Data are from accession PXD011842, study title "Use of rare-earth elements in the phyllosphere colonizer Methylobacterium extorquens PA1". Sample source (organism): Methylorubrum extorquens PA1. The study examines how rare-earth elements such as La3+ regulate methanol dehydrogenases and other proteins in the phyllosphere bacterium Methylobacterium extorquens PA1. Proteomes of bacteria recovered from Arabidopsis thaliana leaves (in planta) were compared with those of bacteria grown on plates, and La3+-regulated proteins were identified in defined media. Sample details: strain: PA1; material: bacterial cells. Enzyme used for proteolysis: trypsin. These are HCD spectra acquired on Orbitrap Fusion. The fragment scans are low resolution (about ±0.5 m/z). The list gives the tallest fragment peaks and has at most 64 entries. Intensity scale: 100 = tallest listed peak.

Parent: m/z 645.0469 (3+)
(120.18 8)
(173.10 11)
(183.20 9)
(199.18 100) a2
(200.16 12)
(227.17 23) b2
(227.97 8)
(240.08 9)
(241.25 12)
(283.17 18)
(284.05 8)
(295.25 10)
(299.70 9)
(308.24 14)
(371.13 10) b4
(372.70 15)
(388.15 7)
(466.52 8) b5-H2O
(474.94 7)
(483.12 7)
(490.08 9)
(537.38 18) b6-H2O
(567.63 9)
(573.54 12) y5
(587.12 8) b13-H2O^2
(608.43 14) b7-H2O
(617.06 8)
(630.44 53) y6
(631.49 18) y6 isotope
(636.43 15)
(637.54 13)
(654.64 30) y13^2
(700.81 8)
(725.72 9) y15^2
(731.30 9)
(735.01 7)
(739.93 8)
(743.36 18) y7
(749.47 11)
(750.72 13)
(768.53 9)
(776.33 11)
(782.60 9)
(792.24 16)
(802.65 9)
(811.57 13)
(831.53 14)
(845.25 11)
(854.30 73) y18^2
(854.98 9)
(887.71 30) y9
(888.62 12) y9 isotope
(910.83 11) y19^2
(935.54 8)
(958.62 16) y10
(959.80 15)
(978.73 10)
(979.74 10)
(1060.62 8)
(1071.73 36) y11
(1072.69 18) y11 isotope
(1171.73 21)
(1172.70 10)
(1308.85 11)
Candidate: LIGSLAAHVLAGSLGADIVR
Match probability: 99%
Mods: none
Theoretical neutral mass: 1932.1156 Da
Mass error: +1.7 ppm
Explained intensity: 53%
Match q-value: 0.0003
Measured neutral mass: 1932.119 Da
Residues whose order the peaks leave open: G3-S4, H8-V9, G12-S13, A16-R20